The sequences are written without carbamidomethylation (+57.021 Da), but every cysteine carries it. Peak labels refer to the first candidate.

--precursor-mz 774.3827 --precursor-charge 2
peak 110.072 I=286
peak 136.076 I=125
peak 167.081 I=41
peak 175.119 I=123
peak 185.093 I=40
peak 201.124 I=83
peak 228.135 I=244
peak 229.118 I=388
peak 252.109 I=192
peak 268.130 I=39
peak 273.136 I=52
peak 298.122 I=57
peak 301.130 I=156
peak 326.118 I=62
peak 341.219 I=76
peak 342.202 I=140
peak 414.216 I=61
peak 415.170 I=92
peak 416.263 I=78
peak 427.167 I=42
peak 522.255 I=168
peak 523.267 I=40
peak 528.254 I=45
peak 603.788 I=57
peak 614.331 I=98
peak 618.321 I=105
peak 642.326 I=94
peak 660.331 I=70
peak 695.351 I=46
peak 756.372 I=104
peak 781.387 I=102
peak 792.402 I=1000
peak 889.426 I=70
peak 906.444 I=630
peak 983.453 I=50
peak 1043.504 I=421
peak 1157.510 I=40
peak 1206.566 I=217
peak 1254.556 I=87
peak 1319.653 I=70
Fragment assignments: 792.40 [y7]; 906.44 [y8]; 1043.50 [y9]; 229.12 [b2]; 110.07 [imm H]; 1206.57 [y10]; 252.11 [internal-HN]; 522.26 [y9++]; 301.13 [internal-YH]; 342.20 [b3]; 136.08 [imm Y]; 175.12 [y1]; 756.37 [b6]; 614.33 [a5]; 642.33 [b5]; 415.17 [internal-YHN]; 201.12 [a2]; 889.43 [y8-NH3]; 660.33 [y11++]; 1319.65 [y11]; 414.22 [internal-IYH]; 603.79 [y10++]; 273.14 [internal-YH-CO]; 695.35 [y6]; 528.25 [internal-IYHN]; 523.27 [y4]
Proposed peptides:
- VQ[+0.9840]IYHNPTANSFR, very high
Modified residues: deamidation on Q2 | Molecular formula: C69H102N20O21 | Precursor error: -1.3 ppm | Intensity explained: 82% | Bond coverage: 8 of 12 | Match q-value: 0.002 | Taxon: Homo sapiens | Residues the ladder does not order: V1-Q2, T8-A9, N10-F12

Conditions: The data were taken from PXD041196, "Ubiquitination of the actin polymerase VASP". Organism: Homo sapiens. Proteolysis was carried out with trypsin. The mass spectrometer used was Q Exactive HF, with HCD as the fragmentation method.